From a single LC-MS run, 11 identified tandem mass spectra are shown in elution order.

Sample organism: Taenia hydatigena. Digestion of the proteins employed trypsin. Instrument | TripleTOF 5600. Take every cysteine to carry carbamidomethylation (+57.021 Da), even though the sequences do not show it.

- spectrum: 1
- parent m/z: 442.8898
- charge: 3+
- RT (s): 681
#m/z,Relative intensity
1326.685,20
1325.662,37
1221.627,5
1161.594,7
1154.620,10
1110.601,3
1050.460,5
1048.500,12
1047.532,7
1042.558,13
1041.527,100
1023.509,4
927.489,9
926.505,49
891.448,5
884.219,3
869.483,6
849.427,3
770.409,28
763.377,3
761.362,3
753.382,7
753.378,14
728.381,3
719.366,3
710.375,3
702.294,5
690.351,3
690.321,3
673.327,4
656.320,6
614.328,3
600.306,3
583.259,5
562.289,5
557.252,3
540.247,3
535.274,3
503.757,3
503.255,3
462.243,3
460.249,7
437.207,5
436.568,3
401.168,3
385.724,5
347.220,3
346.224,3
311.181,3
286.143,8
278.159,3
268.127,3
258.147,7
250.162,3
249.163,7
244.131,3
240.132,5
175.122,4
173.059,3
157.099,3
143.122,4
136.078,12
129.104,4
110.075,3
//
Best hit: DGIDGVPGRPGMR
Probability: 90%
Precursor error: -2.6 ppm
Peaks accounted for: y1 = 175.122, y7 = 770.409, y8 = 869.483, y9 = 926.505, y10 = 1041.527, y11 = 1154.620, b2 = 173.059, b3 = 286.143, b4 = 401.168, b6 = 557.252, y6-NH3 = 656.320, y7-NH3 = 753.382, y10-H2O = 1023.509, b3-H2O = 268.127, b9-H2O = 849.427, a3 = 258.147, precursor-NH3³⁺ = 437.207, internal-GV-CO = 129.104, internal-GV = 157.099

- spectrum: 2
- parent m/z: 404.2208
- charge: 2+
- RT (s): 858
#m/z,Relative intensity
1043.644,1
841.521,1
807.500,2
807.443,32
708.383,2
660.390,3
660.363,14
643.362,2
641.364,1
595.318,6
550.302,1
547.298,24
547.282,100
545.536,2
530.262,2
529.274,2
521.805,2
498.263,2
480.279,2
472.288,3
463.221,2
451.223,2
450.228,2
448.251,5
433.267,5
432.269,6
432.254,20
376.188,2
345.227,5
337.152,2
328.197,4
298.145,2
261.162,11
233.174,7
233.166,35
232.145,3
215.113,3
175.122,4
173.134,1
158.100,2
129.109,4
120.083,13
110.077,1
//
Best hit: FIDSLGR
Probability: 99%
Precursor error: -2.0 ppm
Source protein: Basement membrane-specific heparan sulfate proteoglycan core protein (TcWFU_005152, A0ABR4QRE0)
Peaks accounted for: y1 = 175.122, y2 = 232.145, y3 = 345.227, y4 = 432.254, y5 = 547.282, y6 = 660.363, b2 = 261.162, b3 = 376.188, b4 = 463.221, y2-NH3 = 215.113, y3-NH3 = 328.197, y5-H2O = 529.274, y5-NH3 = 530.262, a2 = 233.166, precursor = 807.443, F immonium = 120.083

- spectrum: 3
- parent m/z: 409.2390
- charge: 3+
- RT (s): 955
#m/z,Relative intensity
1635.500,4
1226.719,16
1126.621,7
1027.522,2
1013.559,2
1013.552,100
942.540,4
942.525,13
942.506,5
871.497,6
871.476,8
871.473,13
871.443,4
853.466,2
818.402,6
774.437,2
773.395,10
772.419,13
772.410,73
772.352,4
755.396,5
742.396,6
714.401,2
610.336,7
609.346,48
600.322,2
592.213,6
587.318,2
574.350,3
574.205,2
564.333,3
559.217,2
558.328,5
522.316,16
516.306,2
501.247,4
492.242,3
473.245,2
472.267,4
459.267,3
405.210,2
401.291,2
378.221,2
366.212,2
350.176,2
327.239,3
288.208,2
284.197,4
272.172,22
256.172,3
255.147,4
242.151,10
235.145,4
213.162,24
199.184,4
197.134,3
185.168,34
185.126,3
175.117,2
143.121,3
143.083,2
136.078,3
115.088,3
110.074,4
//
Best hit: VIAAVYSLHPR
Probability: 99%
Precursor error: -2.2 ppm
Peaks accounted for: y1 = 175.117, y2 = 272.172, y4 = 522.316, y5 = 609.346, y6 = 772.410, y7 = 871.476, y8 = 942.506, y9 = 1013.552, y10 = 1126.621, b2 = 213.162, b3 = 284.197, y2-NH3 = 255.147, y7-H2O = 853.466, a2 = 185.168, internal-AA-CO = 115.088, internal-AA = 143.083, internal-AAV = 242.151, internal-AAVY = 405.210, internal-YSLH = 501.247, H immonium = 110.074, Y immonium = 136.078

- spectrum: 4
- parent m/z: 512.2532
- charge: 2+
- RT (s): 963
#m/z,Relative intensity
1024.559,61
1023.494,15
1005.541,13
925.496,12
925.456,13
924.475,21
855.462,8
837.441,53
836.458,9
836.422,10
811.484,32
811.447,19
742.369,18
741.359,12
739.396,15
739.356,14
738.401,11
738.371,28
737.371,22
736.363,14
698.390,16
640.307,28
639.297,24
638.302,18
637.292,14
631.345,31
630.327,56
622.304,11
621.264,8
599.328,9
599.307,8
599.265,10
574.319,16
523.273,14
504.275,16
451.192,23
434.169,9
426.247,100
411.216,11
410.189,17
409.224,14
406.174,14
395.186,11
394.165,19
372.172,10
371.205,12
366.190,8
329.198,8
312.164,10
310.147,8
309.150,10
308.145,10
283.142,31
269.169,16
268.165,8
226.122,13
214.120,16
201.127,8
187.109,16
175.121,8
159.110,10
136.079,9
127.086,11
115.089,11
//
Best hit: [Gln->pyro-Glu]-QGPQGFPGPR
Probability: 99%
Precursor error: -1.5 ppm
Peaks accounted for: y1 = 175.121, y3 = 329.198, y4 = 426.247, y6 = 630.327, y8 = 855.462, b4 = 394.165, b5 = 451.192, y3-NH3 = 312.164, y4-NH3 = 409.224, y7-NH3 = 741.359, b5-NH3 = 434.169, internal-GPQ = 283.142

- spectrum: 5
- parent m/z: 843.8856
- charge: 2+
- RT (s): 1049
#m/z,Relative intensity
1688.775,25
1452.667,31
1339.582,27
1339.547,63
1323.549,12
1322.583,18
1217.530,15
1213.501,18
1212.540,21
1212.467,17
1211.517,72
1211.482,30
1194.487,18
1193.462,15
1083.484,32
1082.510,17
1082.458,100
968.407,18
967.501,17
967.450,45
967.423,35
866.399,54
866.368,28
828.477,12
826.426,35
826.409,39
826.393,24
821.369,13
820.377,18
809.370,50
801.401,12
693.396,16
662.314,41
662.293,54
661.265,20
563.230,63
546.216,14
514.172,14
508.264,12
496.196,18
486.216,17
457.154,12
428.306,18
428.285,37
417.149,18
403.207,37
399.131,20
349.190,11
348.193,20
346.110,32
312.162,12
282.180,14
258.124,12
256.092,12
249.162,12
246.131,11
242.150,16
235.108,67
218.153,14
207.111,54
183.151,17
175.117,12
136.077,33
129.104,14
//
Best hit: AYIQEDTGFVCGGNR
Probability: 90%
Precursor error: +5.9 ppm
Peaks accounted for: y1 = 175.117, y4 = 403.207, y5 = 563.230, y6 = 662.314, y7 = 809.370, y8 = 866.399, y9 = 967.450, y10 = 1082.458, y11 = 1211.517, y12 = 1339.582, y13 = 1452.667, b2 = 235.108, b3 = 348.193, b7 = 821.369, y5-NH3 = 546.216, y11-NH3 = 1194.487, b12-H2O = 1323.549, a2 = 207.111, internal-IQ = 242.150, Y immonium = 136.077

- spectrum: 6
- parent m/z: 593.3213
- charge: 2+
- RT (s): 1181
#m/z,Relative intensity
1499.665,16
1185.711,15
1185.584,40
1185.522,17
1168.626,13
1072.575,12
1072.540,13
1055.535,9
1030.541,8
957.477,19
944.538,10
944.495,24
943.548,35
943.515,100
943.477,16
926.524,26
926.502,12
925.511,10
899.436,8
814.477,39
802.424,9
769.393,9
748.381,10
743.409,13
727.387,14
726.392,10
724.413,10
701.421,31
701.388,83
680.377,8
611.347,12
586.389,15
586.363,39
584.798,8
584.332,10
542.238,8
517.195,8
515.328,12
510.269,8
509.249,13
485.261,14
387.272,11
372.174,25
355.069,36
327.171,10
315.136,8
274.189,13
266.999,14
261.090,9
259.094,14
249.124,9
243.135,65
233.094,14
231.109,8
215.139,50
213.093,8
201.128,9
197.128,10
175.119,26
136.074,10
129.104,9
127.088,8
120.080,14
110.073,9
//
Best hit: LEEIDAQLVR
Probability: 90%
Precursor error: -10.2 ppm
Peaks accounted for: y1 = 175.119, y2 = 274.189, y3 = 387.272, y4 = 515.328, y5 = 586.363, y6 = 701.388, y7 = 814.477, y8 = 943.515, y9 = 1072.575, b2 = 243.135, b3 = 372.174, b4 = 485.261, y8-H2O = 925.511, y8-NH3 = 926.502, y9-NH3 = 1055.535, a2 = 215.139, precursor-H2O²⁺ = 584.332, internal-EE = 259.094

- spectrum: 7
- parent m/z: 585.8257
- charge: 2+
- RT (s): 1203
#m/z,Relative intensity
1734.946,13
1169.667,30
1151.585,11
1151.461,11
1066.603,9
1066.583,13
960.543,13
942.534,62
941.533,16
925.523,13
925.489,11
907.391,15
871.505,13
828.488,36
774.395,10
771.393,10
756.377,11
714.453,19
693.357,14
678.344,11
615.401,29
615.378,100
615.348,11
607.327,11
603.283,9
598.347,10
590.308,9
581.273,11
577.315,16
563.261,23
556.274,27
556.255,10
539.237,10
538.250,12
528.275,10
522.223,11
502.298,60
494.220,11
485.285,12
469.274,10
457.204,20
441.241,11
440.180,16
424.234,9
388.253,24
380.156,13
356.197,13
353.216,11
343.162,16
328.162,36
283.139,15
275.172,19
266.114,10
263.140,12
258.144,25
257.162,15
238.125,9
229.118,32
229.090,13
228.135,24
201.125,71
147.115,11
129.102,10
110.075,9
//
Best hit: DLNNVINIQK
Probability: 99%
Precursor error: -3.1 ppm
Peaks accounted for: y1 = 147.115, y2 = 275.172, y3 = 388.253, y4 = 502.298, y5 = 615.378, y6 = 714.453, y7 = 828.488, y8 = 942.534, b2 = 229.118, b3 = 343.162, b4 = 457.204, b5 = 556.274, y1-H2O = 129.102, y2-H2O = 257.162, y2-NH3 = 258.144, y5-NH3 = 598.347, y8-NH3 = 925.523, b4-NH3 = 440.180, b5-NH3 = 539.237, a2 = 201.125, a5 = 528.275, precursor-NH3²⁺ = 577.315, internal-LN = 228.135, internal-NNV = 328.162, internal-INIQ = 469.274

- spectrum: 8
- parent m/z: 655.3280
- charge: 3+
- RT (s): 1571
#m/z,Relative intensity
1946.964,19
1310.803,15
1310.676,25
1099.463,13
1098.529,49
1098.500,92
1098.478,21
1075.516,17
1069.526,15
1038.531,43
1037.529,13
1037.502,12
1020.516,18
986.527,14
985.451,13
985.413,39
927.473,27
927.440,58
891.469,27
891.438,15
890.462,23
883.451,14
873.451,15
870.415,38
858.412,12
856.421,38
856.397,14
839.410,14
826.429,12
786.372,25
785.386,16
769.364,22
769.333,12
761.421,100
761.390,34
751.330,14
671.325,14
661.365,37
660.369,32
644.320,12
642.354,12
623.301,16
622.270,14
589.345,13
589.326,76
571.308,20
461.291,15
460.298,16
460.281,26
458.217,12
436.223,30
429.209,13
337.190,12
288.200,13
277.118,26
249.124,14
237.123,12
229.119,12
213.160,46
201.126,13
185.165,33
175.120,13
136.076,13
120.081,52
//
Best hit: KDLENANAAFETAEATLR
Probability: 99%
Precursor error: -1.3 ppm
Peaks accounted for: y1 = 175.120, y2 = 288.200, y4 = 460.281, y5 = 589.326, y6 = 660.369, y7 = 761.421, y8 = 890.462, y9 = 1037.529, b6 = 671.325, b7 = 785.386, b8 = 856.421, b9 = 927.440, y6-H2O = 642.354, y9-NH3 = 1020.516, F immonium = 120.081

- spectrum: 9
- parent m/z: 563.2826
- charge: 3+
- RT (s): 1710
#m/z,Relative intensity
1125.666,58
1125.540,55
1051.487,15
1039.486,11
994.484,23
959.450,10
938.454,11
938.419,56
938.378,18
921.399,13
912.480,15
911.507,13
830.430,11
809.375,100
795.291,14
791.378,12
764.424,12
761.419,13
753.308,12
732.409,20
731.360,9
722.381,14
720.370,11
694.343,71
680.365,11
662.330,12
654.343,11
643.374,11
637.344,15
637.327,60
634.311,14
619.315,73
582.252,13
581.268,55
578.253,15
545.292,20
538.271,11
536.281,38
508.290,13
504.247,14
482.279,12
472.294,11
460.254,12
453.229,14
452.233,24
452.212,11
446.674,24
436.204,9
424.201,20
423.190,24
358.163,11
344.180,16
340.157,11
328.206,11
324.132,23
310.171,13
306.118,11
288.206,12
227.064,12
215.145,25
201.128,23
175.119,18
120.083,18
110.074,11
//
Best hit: HADVITIEDLENYR
Probability: 90%
Precursor error: +2.8 ppm
Peaks accounted for: y1 = 175.119, y4 = 581.268, y5 = 694.343, y6 = 809.375, y7 = 938.419, y8 = 1051.487, b3 = 324.132, b5 = 536.281, b6 = 637.327, b9 = 994.484, y6-H2O = 791.378, y7-NH3 = 921.399, y12-H2O²⁺ = 731.360, b3-H2O = 306.118, b6-H2O = 619.315, b7-H2O = 732.409, a5 = 508.290, internal-TIE = 344.180, internal-IED = 358.163, H immonium = 110.074

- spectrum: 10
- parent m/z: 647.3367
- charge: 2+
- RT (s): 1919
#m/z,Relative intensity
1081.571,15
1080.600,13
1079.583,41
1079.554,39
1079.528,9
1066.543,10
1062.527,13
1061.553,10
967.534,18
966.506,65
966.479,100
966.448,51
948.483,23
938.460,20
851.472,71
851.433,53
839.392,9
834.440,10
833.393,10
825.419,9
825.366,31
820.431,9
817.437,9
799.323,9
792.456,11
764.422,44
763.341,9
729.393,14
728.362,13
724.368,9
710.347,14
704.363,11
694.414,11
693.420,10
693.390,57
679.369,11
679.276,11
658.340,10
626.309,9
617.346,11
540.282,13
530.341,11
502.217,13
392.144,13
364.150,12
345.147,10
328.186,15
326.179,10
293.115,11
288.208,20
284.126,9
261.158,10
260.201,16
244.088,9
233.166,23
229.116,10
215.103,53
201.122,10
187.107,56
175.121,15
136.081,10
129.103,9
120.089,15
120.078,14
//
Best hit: DVIDSAYEIIR
Probability: 99%
Precursor error: -1.8 ppm
Peaks accounted for: y1 = 175.121, y2 = 288.208, y5 = 693.390, y6 = 764.422, y7 = 851.472, y8 = 966.479, y9 = 1079.583, y9²⁺ = 540.282, b2 = 215.103, b3 = 328.186, y7-NH3 = 834.440, y8-H2O = 948.483, y9-H2O = 1061.553, y9-NH3 = 1062.527, a2 = 187.107, internal-YE = 293.115, internal-AYE = 364.150

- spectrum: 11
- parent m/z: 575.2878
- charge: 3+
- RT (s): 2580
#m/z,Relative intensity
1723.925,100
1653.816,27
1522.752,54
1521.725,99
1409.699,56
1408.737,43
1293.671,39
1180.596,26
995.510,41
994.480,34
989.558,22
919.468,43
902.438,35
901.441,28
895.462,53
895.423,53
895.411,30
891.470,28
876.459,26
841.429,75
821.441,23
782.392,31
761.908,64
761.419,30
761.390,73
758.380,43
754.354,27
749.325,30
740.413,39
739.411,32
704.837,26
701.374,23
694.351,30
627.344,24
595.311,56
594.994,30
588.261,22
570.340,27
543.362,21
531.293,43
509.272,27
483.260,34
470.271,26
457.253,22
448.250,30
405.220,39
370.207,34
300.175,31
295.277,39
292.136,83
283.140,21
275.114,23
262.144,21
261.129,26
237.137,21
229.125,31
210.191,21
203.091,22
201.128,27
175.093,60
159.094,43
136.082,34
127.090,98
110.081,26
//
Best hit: AMLDIWVHYFSVDK
Probability: 99%
Precursor error: -1.4 ppm
Peaks accounted for: y2 = 262.144, y5 = 595.311, y6 = 758.380, y7 = 895.423, y8 = 994.480, y9 = 1180.596, y10 = 1293.671, y11²⁺ = 704.837, y12²⁺ = 761.390, a2 = 175.093, W immonium = 159.094